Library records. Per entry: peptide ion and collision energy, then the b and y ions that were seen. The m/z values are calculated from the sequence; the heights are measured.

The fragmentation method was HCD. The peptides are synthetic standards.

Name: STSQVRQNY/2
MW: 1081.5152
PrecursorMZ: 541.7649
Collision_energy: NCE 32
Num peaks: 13
182.081 24 y1
189.087 27 b2
296.124 2 y2
404.178 3 b4
424.183 2 y3
580.284 34 y4
659.347 6 b6
679.352 41 y5
787.406 10 b7
807.411 31 y6
894.443 100 y7
901.449 9 b8
995.490 3 y8

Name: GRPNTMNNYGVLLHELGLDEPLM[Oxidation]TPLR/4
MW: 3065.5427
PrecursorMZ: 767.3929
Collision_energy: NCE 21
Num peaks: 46
175.119 2 y1
317.173 2 y5++
385.256 9 y3
386.182 1 b7++
422.241 100 y7++
443.203 5 b8++
486.303 13 y4
486.763 6 y8++
524.735 16 b9++
526.273 4 b5
544.276 4 y9++
553.246 4 b10++
600.818 1 y10++
602.780 8 b11++
622.981 2 b17+++
629.329 2 y11++
633.339 18 y5
657.314 3 b6
659.322 4 b12++
660.676 2 b18+++
699.018 3 b19+++
715.864 2 b13++
742.032 5 b20+++
746.423 8 y6
750.392 2 y13++
771.357 2 b7
774.383 2 b21+++
784.394 2 b14++
812.078 1 b22+++
843.476 44 y7
848.915 3 b15++
861.089 1 b23+++
875.464 2 y15++
885.400 3 b8
894.772 1 b24+++
905.457 14 b16++
932.006 3 y16++
933.968 19 b17++
972.518 4 y8
990.510 19 b18++
1010.051 11 y18++
1048.023 21 b19++
1087.545 4 y9
1091.583 2 y19++
1112.544 51 b20++
1217.613 2 b22++

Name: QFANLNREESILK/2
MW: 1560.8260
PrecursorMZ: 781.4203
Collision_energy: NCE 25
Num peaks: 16
147.113 56 y1
260.197 88 y2
460.313 48 y4
595.283 68 b10++
643.857 12 y11++
651.826 52 b11++
708.367 40 b12++
717.391 24 y12++
973.485 12 b8
1102.528 48 b9
1189.560 28 b10
1215.669 8 y10
1286.706 20 y11
1302.644 100 b11
1415.728 68 b12
1433.775 12 y12

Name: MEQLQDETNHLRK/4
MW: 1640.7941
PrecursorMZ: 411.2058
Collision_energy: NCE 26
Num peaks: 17
147.113 7 y1
261.090 16 b2
277.182 2 y4++
303.214 5 y2
334.204 6 y5++
384.727 19 y6++
389.149 65 b3
416.298 6 y3
449.249 18 y7++
499.237 1 b12+++
502.233 19 b4
506.762 100 y8++
553.357 8 y4
570.791 10 y9++
627.333 2 y10++
667.400 3 y5
768.448 5 y6

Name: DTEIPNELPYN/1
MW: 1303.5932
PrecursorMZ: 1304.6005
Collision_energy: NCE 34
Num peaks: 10
217.082 10 b2
296.124 11 y2
346.124 43 b3
393.177 100 y3
459.209 14 b4
506.261 19 y4
670.304 9 b6
799.347 39 b7
846.399 24 y7
912.431 10 b8

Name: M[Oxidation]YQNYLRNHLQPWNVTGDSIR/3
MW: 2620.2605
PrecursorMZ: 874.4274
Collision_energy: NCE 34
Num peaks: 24
175.119 27 y1
311.106 11 b2
375.235 40 y3
439.165 7 b3
547.283 10 y5
572.791 26 y10++
618.783 21 b9++
648.331 22 y6
675.325 7 b10++
739.354 9 b11++
747.400 17 y7
861.442 27 y8
896.964 7 y15++
953.506 6 y16++
1047.522 15 y9
1092.059 10 y18++
1099.499 11 b8
1144.575 100 y10
1156.088 16 y19++
1236.558 7 b9
1237.620 12 y20++
1272.633 11 y11
1385.717 12 y12
1477.700 6 b11

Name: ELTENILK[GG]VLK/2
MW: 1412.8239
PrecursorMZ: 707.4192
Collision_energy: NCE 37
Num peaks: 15
147.113 41 y1
243.134 42 b2
260.197 36 y2
344.182 11 b3
359.265 39 y3
473.224 2 b4
587.267 5 b5
601.403 75 y4
700.351 7 b6
714.487 100 y5
813.435 10 b7
827.571 36 y6
941.614 61 y7
1070.657 28 y8
1171.704 35 y9

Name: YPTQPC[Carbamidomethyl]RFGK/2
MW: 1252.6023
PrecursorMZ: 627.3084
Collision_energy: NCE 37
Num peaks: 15
147.113 5 y1
204.134 3 y2
261.123 13 b2
351.203 3 y3
362.171 6 b3
382.697 8 y6++
490.230 2 b4
497.250 3 y8++
507.304 3 y4
545.777 11 y9++
667.334 5 y5
764.387 100 y6
892.446 15 y7
993.493 38 y8
1090.546 8 y9

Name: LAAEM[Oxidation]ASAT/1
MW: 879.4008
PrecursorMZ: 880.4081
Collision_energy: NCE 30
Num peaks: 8
185.128 33 b2
256.166 52 b3
385.208 82 b4
496.207 48 y5
532.244 100 b5
603.281 81 b6
690.313 75 b7
761.350 43 b8

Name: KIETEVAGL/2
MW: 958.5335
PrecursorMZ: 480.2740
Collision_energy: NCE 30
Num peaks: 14
132.102 79 y1
189.123 100 y2
242.186 3 b2
260.160 21 y3
350.697 4 b6++
359.229 2 y4
371.229 10 b3
386.216 3 b7++
414.727 4 b8++
472.277 3 b4
601.319 26 b5
700.388 47 b6
771.425 49 b7
828.446 46 b8

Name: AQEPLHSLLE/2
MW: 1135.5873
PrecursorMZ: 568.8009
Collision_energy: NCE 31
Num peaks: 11
148.060 50 y1
200.103 100 b2
261.145 33 y2
329.146 26 b3
382.190 10 b7++
598.320 31 y5
763.373 21 b7
808.456 44 y7
876.457 39 b8
937.499 30 y8
989.541 19 b9

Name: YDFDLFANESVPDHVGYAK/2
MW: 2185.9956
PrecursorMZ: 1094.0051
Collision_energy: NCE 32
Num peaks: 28
147.113 5 y1
218.150 8 y2
279.098 28 b2
381.213 4 y3
426.166 10 b3
438.235 23 y4
537.303 15 y5
541.193 37 b4
654.277 13 b5
658.318 2 y12++
674.362 32 y6
767.370 2 y14++
789.389 4 y7
801.345 7 b6
823.912 3 y15++
872.383 5 b7
886.442 100 y8
954.960 2 y17++
985.510 11 y9
1072.542 22 y10
1115.468 3 b9
1201.585 12 y11
1315.628 26 y12
1386.665 34 y13
1533.733 21 y14
1646.817 2 y15
1650.707 1 b14
1761.844 2 y16